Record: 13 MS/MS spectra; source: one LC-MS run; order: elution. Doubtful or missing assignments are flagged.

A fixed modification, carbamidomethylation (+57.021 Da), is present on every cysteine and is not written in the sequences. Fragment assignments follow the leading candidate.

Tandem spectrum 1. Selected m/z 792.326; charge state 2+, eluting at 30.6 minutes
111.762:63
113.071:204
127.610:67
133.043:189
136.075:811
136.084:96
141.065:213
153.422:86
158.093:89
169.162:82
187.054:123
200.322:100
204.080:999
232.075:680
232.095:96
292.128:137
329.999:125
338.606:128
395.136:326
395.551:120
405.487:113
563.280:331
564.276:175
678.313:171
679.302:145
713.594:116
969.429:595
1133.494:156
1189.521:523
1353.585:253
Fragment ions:
ion	m/z
y5	563.280
y6	678.313
y8	969.429
y10	1189.521
b2	232.075
b3	395.136
y1-NH3	158.093
a1	133.043
a2	204.080
internal YQ	292.128
immonium Y	136.075
Top hit: CAYGYYQDETTGR, 90%
Bonds covered: 5 of 12
Neutral mass: 1582.637 Da

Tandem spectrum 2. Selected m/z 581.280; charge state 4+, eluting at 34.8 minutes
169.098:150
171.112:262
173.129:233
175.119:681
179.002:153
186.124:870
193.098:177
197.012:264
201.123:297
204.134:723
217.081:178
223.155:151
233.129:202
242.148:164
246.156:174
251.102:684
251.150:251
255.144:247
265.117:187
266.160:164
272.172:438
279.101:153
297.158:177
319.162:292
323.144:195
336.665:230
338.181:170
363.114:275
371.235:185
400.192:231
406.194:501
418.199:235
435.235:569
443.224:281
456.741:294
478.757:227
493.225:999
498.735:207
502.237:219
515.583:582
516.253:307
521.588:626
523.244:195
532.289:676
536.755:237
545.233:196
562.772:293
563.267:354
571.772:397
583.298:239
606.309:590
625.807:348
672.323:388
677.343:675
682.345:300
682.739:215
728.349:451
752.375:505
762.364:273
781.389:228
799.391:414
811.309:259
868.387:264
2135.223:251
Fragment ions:
ion	m/z
y2	204.134
y3	319.162
y4	406.194
y5	493.225
y6	606.309
y7	677.343
b5	443.224
b12++	571.772
y2-H2O	186.124
b12-H2O++	562.772
internal CMA	363.114
Top hit: GAEGKPPGHSSHVLCMAISSDGK, 90%
Bonds covered: 8 of 22
Neutral mass: 2321.091 Da

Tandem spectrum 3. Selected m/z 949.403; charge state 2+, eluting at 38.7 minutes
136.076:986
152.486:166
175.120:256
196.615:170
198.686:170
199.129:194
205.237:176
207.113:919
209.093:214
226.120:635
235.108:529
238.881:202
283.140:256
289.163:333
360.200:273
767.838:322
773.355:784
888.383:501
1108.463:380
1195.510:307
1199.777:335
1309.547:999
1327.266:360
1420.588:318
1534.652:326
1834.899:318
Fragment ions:
ion	m/z
y1	175.120
y2	289.163
b2	235.108
a2	207.113
immonium Y	136.076
Top hit: SFTCDQCGKYFSQNR, 60%; else something else, 40%
Neutral mass: 1896.791 Da

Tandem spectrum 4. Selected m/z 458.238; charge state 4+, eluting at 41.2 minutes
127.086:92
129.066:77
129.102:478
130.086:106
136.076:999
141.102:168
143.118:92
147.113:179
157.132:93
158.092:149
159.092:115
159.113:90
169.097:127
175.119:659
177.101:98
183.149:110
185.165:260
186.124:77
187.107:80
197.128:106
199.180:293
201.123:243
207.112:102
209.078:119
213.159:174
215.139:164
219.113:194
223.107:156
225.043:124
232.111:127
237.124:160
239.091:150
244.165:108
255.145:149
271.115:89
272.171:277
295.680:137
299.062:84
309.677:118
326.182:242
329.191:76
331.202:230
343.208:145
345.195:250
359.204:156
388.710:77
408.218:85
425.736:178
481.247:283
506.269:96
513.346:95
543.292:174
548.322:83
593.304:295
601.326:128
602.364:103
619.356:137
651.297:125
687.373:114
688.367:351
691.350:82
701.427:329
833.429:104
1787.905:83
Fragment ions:
ion	m/z
y1	175.119
y3	343.208
y4	506.269
y5	593.304
b6++	309.677
b7++	345.195
b8++	388.710
b9	833.429
b10++	481.247
y1-NH3	158.092
y3-NH3	326.182
b6-NH3	601.326
b9-H2O++	408.218
immonium Y	136.076
Top hit: HRGPGLASGQLYSYPAR, 90%
Bonds covered: 9 of 16
Neutral mass: 1828.923 Da

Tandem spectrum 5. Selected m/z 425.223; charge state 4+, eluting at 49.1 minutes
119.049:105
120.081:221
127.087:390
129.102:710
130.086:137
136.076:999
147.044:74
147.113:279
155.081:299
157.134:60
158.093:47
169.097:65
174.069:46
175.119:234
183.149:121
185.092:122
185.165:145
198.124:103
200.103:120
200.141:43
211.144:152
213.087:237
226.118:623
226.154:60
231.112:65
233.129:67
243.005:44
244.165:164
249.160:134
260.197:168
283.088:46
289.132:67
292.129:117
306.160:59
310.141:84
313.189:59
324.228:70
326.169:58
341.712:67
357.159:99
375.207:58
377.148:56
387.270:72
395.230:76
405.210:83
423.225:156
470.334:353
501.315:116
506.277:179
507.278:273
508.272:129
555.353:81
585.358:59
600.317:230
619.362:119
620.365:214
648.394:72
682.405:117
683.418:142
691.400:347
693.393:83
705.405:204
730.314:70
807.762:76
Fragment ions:
ion	m/z
y1	147.113
y2	260.197
y5	585.358
y6	682.405
y6++	341.712
b2	213.087
b3	326.169
y1-H2O	129.102
y1-NH3	130.086
a2	185.092
Top hit: (-17.03)-QTLTESMLEPVPELK, 90%
Bonds covered: 6 of 14
Neutral mass: 1696.863 Da

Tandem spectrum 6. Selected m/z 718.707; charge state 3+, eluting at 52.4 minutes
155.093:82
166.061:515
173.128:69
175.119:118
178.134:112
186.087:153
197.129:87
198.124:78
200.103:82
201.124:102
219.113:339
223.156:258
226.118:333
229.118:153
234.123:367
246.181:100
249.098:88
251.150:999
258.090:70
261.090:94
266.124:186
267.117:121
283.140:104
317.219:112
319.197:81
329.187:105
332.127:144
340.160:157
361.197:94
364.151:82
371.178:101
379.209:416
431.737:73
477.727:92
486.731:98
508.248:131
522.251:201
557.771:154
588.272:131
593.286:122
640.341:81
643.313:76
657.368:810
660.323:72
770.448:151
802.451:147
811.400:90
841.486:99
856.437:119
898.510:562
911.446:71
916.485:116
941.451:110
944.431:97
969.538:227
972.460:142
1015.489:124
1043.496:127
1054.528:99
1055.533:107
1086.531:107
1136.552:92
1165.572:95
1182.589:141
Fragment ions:
ion	m/z
y1	175.119
y6	657.368
y6++	329.187
y7	770.448
y8	841.486
y9	898.510
y10	969.538
b2	229.118
b9	972.460
b9++	486.731
b10	1043.496
b10++	522.251
b11++	557.771
b12++	593.286
y6-NH3	640.341
b9-H2O++	477.727
a2	201.124
internal GAA	200.103
internal PQG	283.140
Top hit: VEVRPSCSGAAAAGALPQGLSR, 90%
Bonds covered: 10 of 21
Neutral mass: 2153.099 Da

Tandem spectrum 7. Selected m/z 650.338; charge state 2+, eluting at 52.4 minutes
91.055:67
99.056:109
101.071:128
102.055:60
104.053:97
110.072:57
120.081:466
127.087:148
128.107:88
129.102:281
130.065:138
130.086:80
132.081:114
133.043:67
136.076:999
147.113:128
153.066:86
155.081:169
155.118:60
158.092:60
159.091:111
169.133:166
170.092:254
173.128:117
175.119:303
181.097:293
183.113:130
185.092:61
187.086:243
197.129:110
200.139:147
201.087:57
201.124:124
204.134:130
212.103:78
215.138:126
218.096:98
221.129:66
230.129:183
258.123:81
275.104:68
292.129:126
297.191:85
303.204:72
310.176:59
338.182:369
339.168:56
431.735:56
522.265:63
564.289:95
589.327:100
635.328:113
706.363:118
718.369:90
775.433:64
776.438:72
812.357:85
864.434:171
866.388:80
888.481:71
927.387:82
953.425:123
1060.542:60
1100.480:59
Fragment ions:
ion	m/z
y1	147.113
y2	204.134
y3	303.204
y6	589.327
y7	718.369
y9	888.481
b2	258.123
y1-H2O	129.102
y1-NH3	130.086
b6-H2O	564.289
a2	230.129
immonium Q	101.071
immonium E	102.055
immonium W	159.091
Top hit: AWGPGLETGQVGK, 90%
Bonds covered: 7 of 12
Neutral mass: 1298.661 Da

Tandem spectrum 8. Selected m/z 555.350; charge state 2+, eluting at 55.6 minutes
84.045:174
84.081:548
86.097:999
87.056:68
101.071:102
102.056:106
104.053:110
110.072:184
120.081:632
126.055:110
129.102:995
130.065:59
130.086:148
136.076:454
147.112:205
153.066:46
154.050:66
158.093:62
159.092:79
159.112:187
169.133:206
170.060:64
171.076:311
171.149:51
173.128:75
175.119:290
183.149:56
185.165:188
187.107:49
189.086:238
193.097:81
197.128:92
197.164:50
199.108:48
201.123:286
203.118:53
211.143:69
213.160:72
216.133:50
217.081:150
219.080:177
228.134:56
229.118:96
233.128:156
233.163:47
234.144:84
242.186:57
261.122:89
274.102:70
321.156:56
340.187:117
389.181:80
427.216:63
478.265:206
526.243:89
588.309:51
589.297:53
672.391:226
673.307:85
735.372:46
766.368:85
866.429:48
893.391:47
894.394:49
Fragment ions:
ion	m/z
y1	147.112
y6	672.391
b2	242.186
y1-H2O	129.102
y1-NH3	130.086
immonium E-H2O	84.045
immonium K-NH3	84.081
immonium L/I	86.097
immonium E	102.056
Top hit: KLPVPLESVK, 90%
Bonds covered: 3 of 9
Neutral mass: 1108.685 Da

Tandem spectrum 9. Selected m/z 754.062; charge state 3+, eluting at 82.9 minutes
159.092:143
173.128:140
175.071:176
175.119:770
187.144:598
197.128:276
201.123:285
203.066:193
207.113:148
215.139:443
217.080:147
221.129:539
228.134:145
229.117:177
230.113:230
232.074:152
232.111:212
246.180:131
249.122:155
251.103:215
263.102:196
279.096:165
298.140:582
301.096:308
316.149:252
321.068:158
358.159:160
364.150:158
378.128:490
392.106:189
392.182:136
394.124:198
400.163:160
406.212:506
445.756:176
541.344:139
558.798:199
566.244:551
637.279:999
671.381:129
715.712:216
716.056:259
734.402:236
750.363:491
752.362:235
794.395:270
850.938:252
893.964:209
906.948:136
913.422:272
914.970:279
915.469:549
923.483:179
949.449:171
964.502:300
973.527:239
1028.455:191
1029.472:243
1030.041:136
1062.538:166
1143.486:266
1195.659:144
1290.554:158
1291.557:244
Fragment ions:
ion	m/z
y1	175.119
y6	734.402
y7++	445.756
y9++	558.798
y15++	923.483
b2	203.066
b3	316.149
y13-NH3++	794.395
y14-NH3++	850.938
y15-NH3++	914.970
y16-NH3++	964.502
b3-H2O	298.140
a2	175.071
y15-NH3++ isotope	915.469
Top hit: DSIVQLCTARPERPMAFLR, 90%
Bonds covered: 7 of 18
Neutral mass: 2259.164 Da
Probably mixed in: ITFDDYIACCVK (2+, m/z 752.84): b2 215.139, y2 246.180, y3 406.212, y4 566.244, y5 637.279, y6 750.363, y7 913.422, y8 1028.455, y9 1143.486, y10 1290.554

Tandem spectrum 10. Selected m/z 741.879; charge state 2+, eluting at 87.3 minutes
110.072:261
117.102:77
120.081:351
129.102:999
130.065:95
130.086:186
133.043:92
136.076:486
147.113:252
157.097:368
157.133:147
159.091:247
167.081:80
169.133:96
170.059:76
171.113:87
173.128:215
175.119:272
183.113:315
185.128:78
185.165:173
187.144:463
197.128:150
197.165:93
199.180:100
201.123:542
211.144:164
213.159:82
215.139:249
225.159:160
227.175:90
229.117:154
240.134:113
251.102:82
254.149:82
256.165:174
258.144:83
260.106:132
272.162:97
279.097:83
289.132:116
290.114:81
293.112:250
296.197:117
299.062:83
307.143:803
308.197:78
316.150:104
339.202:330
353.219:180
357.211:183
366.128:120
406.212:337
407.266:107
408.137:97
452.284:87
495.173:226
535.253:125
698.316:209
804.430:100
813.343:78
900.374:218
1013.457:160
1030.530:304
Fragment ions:
ion	m/z
y1	147.113
y2	307.143
y3	406.212
y4	535.253
y5	698.316
y6	813.343
y7	900.374
y8	1013.457
b2	157.097
b3	256.165
b4	357.211
y1-NH3	130.086
y2-H2O	289.132
y2-NH3	290.114
b4-H2O	339.202
b5-H2O	452.284
a2	129.102
internal VT-CO	173.128
internal VT-H2O	183.113
internal TL-CO	187.144
internal TL-H2O	197.128
internal LL-CO	199.180
internal VT	201.123
internal TL	215.139
internal LL	227.175
internal EV	229.117
internal DY-CO	251.102
internal VC	260.106
internal DY	279.097
internal YE	293.112
internal LSD	316.150
internal SDY	366.128
internal DYE	408.137
internal SDYE	495.173
immonium C(cam)	133.043
immonium Y	136.076
Top hit: GVVTLLSDYEVCK, 99%
Bonds covered: 11 of 12
Neutral mass: 1481.743 Da

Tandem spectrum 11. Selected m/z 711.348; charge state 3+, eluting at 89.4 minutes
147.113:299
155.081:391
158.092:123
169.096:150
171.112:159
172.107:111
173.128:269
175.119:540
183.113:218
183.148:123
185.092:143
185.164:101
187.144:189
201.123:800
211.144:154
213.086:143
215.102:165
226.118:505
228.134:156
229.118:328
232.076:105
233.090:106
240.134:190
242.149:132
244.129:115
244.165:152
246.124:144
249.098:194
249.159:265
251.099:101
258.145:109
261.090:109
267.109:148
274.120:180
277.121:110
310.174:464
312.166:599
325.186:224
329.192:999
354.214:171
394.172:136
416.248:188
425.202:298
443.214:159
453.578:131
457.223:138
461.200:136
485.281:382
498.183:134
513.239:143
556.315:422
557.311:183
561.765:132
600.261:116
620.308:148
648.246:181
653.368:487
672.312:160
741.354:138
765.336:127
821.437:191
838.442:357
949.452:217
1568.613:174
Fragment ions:
ion	m/z
y1	175.119
y3	329.192
y5	485.281
y6	556.315
y7	653.368
y9	838.442
b2	229.118
b4	443.214
y1-NH3	158.092
y3-NH3	312.166
y9-NH3	821.437
b3-H2O	310.174
b4-H2O	425.202
a2	201.123
internal GP	155.081
internal PA	169.096
internal VD	215.102
internal GPA	226.118
internal AGV	228.134
internal LQ	242.149
internal CL-CO	246.124
internal CL	274.120
internal PAGV	325.186
Top hit: EVVDLYNGMCLQGPAGVPGR, 90%
Bonds covered: 8 of 19
Neutral mass: 2131.022 Da

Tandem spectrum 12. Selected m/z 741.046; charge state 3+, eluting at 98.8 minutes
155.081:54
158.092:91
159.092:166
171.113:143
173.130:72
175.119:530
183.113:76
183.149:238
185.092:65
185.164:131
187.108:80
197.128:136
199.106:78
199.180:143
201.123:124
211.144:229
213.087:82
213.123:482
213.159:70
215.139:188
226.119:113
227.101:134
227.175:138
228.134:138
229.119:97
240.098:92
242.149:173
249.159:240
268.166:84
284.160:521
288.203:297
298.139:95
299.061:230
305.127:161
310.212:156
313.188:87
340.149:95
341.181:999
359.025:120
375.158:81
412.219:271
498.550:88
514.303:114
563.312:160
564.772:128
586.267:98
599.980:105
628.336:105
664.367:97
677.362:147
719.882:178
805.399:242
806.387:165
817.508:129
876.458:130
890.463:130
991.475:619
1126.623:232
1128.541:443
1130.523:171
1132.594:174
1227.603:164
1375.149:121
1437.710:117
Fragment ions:
ion	m/z
y1	175.119
y2	288.203
y6	805.399
y7	991.475
y8	1128.541
y8++	564.772
y9	1227.603
b2	213.123
b3	284.160
b4	341.181
b5	412.219
y1-NH3	158.092
y5-NH3	628.336
a4	313.188
internal VA	171.113
internal PL-CO	183.149
internal LV-CO	185.164
internal VS	187.108
internal EP-CO	199.106
internal PL	211.144
internal LV	213.159
internal EP	227.101
internal VAG	228.134
internal QL	242.149
internal PLV	310.212
immonium W	159.092
Top hit: (+42.01)-AVAGAVSGEPLVHWCTQQLR, 99%
Bonds covered: 10 of 19
Neutral mass: 2220.116 Da

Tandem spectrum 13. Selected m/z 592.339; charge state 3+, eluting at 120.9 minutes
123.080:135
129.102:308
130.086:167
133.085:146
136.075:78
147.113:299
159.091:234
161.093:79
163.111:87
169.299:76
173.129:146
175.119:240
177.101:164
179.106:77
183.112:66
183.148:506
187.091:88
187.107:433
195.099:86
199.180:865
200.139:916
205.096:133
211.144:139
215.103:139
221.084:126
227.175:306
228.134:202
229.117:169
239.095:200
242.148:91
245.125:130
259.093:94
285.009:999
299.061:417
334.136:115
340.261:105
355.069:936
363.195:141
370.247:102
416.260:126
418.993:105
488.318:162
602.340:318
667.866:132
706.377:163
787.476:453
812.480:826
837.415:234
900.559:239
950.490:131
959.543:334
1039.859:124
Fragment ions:
ion	m/z
y1	175.119
y3	363.195
y6	706.377
y7	837.415
y8	950.490
b2	227.175
b3	340.261
y2-NH3	245.125
a2	199.180
Top hit: LLLLDKELMETLTSR, 99%
Bonds covered: 7 of 14
Neutral mass: 1773.995 Da

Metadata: The material is from Homo sapiens. The study examines how protein kinase C stimulation by phorbol ester (PMA) drives differentiation of the MO3.13 human oligodendroglial cell line, using label-free shotgun proteomics. Only untreated control runs are present in this set. Sample details: strain: MO3.13 oligodendroglial cell line; material: cells; treatment: untreated control; medium: DMEM high glucose with 10% FBS. Proteolysis: trypsin. The instrument in this experiment was Q Exactive; ions were fragmented by HCD.